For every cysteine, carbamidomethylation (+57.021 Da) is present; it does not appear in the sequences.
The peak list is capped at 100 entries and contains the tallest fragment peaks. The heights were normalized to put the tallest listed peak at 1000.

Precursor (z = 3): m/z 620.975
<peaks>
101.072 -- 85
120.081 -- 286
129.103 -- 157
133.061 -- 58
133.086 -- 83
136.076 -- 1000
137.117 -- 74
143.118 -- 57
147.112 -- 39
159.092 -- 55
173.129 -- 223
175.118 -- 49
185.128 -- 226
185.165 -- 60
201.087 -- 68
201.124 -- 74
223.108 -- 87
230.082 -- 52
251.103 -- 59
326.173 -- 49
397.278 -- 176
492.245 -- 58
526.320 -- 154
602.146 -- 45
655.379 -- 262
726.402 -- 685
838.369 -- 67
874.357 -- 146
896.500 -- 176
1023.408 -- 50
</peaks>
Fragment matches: 101.072 immonium Q | 136.076 immonium Y | 173.129 internal SL-CO | 185.128 y1 | 201.087 internal AE | 201.124 internal SL | 223.108 a2 | 251.103 b2 | 397.278 y3 | 492.245 b4 | 526.320 y4 | 726.402 y6 | 896.500 y8
Hits:
  YSLQYYM[Oxidation]GLAEELVR[Label:13C(6)15N(4)] | 99%
PTMs: oxidation on M7 and a heavy SILAC label on R15
Formula: C78[13C]6H127N15[15N]4O26S
Explained intensity: 66%
Bonds covered: 7 of 14
Source protein: Pyruvate carboxylase, mitochondrial (PC, P11498)
Protein positions: 718-732
Measured neutral mass: 1859.903 Da
Residues the ladder does not order: Y1-S2, L3-Q4, Y5-M7, G8-L9, A10-E11, L13-V14

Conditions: Recorded for this sample: organism: Homo sapiens; hepatitis C virus; strain: Huh7.5; material: cell lysate streptavidin pull-down; extract: biotinylated proteins, streptavidin enrichment, in-gel trypsin digest. Proteolysis: trypsin. Fragmentation by HCD; spectra measured on Q Exactive.